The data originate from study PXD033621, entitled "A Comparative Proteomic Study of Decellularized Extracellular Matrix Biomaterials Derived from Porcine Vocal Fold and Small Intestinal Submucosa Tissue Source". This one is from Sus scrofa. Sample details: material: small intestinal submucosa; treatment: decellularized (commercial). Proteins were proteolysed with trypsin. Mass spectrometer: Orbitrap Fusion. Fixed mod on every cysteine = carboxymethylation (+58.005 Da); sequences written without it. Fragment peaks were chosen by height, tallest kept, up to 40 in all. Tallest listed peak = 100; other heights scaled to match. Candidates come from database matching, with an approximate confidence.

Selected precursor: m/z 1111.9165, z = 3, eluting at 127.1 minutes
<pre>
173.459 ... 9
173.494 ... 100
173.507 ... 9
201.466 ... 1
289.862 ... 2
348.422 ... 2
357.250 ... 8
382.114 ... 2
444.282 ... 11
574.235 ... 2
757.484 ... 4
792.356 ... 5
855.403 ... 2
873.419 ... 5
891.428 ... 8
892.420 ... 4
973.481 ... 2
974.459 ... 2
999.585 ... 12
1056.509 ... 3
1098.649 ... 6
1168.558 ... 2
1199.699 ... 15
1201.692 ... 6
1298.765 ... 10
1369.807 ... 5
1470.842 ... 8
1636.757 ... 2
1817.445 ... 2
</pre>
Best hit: GGLGSGM[+31.9898]SLVGGYGGPSGLGGITAVTVNQSLLSPLK
Conf.: 35%
Not ruled out: none
Observed mass: 3332.728 Da
Annotation:
m/z 357.250: y3
m/z 444.282: y4
m/z 757.484: y7
m/z 999.585: y9
m/z 1098.649: y10
m/z 1199.699: y11
m/z 1298.765: y12
m/z 1369.807: y13
m/z 1470.842: y14
m/z 792.356: b9
m/z 891.428: b10
m/z 1636.757: b19
m/z 574.235: b7-18
m/z 873.419: b10-18